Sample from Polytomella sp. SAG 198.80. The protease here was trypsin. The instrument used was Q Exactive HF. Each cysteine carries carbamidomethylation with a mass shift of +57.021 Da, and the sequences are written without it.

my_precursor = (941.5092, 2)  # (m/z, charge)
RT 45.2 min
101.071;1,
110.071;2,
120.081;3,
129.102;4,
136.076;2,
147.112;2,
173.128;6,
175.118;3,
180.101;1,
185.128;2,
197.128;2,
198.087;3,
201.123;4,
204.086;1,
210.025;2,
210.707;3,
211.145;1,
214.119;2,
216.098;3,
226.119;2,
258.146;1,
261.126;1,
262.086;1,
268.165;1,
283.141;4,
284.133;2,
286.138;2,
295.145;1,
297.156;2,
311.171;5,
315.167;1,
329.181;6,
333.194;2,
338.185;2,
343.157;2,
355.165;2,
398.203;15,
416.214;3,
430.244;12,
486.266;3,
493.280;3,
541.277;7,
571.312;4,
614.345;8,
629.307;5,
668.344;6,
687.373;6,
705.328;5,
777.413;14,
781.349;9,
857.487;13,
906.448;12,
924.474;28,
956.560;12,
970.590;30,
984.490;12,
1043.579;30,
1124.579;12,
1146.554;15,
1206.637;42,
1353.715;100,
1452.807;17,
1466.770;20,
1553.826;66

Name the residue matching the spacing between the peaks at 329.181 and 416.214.
The residue matching the gap of 87.033 is serine (S), residue mass 87.032.

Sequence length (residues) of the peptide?
Length: 16 residues.

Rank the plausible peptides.
TVQSIFYSVGLKEPWK [secure, 99%]

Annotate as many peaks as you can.
101.071 -> Q immonium; 120.081 -> F immonium; 129.102 -> y1-H2O; 136.076 -> Y immonium; 147.112 -> y1; 173.128 -> a2; 198.087 -> internal-QS-H2O; 201.123 -> b2; 216.098 -> internal-QS; 258.146 -> internal-KE; 297.156 -> internal-VQS-H2O; 311.171 -> b3-H2O; 315.167 -> internal-VQS; 329.181 -> b3; 333.194 -> y2; 398.203 -> b4-H2O; 416.214 -> b4; 430.244 -> y3; 541.277 -> y4-H2O; 687.373 -> y5; 777.413 -> y13^2; 857.487 -> y7; 956.560 -> y8; 1043.579 -> y9; 1206.637 -> y10; 1353.715 -> y11; 1553.826 -> y13

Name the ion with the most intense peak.
m/z 1353.715 is assigned as y11, that is, the last 11 residues (FYSVGLKEPWK), charge 1+.

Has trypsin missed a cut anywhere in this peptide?
The count is 1, after K12.

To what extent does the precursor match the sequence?
The calculated m/z equals 941.5091; accordingly, the error equals +0.1 ppm.

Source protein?
Uncharacterized protein (PPAR00522_LOCUS2474, A0A7S0YAP9, Polytomella parva), residues 7 to 22.